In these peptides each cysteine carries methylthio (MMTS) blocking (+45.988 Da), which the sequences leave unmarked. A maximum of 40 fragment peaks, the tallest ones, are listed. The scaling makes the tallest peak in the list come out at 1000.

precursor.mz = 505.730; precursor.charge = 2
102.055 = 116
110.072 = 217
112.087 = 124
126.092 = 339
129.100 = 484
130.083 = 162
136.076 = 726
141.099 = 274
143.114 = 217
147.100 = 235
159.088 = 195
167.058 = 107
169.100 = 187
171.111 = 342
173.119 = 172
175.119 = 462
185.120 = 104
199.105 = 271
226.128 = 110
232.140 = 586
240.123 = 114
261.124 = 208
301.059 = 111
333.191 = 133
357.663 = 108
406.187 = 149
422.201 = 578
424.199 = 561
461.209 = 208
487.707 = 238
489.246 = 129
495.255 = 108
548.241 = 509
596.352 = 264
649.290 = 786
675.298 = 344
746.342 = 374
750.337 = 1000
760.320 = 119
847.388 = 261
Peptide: YPTTSGGDGR (near certain, 99%)
Modified residues: none; Calculated monoisotopic mass: 1009.4465 Da; Backbone bonds with an ion: 7 of 9; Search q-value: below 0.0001; Protein: La ribonucleoprotein 1, translational regulator (LARP1, A0A8V0Z015); Residues whose order the peaks leave open: G6-D8
Annotation:
imm R-NH3: 112.09
imm Y: 136.08
y1: 175.12
y2: 232.14
b2: 261.12
y9 2+: 424.20
y5: 461.21
y6: 548.24
y7: 649.29
y8: 750.34
y9: 847.39

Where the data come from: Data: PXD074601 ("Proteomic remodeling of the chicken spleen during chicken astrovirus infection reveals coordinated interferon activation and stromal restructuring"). The sample is from Gallus gallus. Conditions of this sample: strain: specific-pathogen-free White Leghorn; material: spleen; time: 4 days post-infection. Peptides were produced with trypsin as the protease. Spectra were acquired on Q Exactive.